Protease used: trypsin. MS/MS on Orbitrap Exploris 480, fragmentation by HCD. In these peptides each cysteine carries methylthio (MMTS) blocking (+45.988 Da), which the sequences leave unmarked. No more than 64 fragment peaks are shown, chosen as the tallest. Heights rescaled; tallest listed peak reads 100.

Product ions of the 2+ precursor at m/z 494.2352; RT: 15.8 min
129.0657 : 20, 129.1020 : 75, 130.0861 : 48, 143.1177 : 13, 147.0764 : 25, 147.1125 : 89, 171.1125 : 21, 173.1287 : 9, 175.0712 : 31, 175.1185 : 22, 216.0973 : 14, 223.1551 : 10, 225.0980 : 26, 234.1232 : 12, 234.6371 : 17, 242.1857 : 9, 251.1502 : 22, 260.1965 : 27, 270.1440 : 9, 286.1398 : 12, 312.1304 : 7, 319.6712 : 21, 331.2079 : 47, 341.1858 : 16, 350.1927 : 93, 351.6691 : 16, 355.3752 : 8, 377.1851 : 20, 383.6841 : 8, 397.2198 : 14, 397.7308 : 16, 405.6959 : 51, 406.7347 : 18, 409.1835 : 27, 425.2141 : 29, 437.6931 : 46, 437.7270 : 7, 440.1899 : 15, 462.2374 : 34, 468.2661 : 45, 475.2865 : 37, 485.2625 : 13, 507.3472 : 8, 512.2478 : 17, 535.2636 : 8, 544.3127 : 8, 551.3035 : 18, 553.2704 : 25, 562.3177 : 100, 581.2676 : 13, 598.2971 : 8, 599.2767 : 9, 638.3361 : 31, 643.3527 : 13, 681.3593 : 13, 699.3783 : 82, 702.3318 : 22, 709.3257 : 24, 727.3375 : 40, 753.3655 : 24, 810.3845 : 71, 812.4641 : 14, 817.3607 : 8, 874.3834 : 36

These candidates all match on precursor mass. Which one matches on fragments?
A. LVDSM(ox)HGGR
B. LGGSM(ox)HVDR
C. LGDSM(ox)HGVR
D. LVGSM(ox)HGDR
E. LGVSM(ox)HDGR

Final answer: C, LGDSM(ox)HGVR.

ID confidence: 99%
Peaks accounted for:
ion	m/z
y1	175.1185
y3	331.2079
y4	468.2661
y4^2+	234.6371
y6	702.3318
y6^2+	351.6691
y7	817.3607
y7^2+	409.1835
y8	874.3834
y8^2+	437.6931
b2	171.1125
b3	286.1398
y5-64	551.3035
y6-64	638.3361
y6-64^2+	319.6712
y7-64	753.3655
y7-64^2+	377.1851
y8-64	810.3845
y8-64^2+	405.6959
a2	143.1177
precursor-64^2+	462.2374